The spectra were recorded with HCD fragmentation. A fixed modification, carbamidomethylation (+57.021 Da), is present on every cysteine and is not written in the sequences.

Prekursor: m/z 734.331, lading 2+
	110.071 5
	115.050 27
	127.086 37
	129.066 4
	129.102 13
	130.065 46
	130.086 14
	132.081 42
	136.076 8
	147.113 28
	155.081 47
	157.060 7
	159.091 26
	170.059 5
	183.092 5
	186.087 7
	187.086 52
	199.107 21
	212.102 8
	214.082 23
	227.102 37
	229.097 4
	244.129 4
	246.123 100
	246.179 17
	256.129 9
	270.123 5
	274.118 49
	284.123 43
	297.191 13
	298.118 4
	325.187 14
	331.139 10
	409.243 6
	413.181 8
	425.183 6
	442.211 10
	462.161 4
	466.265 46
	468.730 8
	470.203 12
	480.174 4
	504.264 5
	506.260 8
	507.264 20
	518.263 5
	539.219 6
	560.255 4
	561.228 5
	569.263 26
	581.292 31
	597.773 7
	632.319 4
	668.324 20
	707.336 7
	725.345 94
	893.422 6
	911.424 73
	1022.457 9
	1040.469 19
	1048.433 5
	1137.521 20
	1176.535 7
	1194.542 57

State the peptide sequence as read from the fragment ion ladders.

For precursor m/z 734.331 and charge 2+: neutral mass 1466.647 Da.

Reading from the C-terminal end, the y series starts at water plus a proton (19.018):
y1 147.113: +128.095 = K
y2 246.179: +99.066 = V
y3 409.243: +163.064 = Y
y4 466.265: +57.022 = G
y5 581.292: +115.027 = perhaps D
y6 668.324: +87.032 = S
y7 725.345: +57.021 = G
y8 911.424: +186.079 = W
y9 1040.469: +129.045 = E
y10 1137.521: +97.052 = P
y11 1194.542: +57.021 = G
Subtract the last y ion from the whole peptide (MH+): 273.11 = a gap consistent with C(+57.02) + L/I, or S + W

The b series goes from the N-terminus, and its starting value is a proton (1.007):
b2 274.118: +273.111 = a gap consistent with C(+57.02) + L/I, or S + W
b3 331.139: +57.021 = G

These singly charged ions give only part of the sequence: <gap 273.111>GPEWGS<gap 115.027>GYVK.

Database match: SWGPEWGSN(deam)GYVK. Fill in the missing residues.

SW accounts for the 273.111 gap (calc. 273.111).
N(deam) accounts for the 115.027 gap (calc. 115.027).
The whole peptide comes to 1466.647 Da, against 1466.647 measured.

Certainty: 0.99
Identified fragments: int(GP-CO) at 127.086, y1-H2O at 129.102, y1-NH3 at 130.086, Y immonium at 136.076, y1 at 147.113, int(GP) at 155.081, W immonium at 159.091, int(PE-CO) at 199.107, int(PE) at 227.102, a2 at 246.123, y2 at 246.179, b2 at 274.118, int(GPE) at 284.123, b3 at 331.139, y3 at 409.243, int(PEW) at 413.181, y4 at 466.265, int(WGPE) at 470.203, b5-H2O at 539.219, y10-H2O^2 at 560.255, y10^2 at 569.263, y5 at 581.292, y11^2 at 597.773, y6 at 668.324, y7-H2O at 707.336, y7 at 725.345, y8-H2O at 893.422, y8 at 911.424, y9-H2O at 1022.457, y9 at 1040.469, y10 at 1137.521, y11-H2O at 1176.535, y11 at 1194.542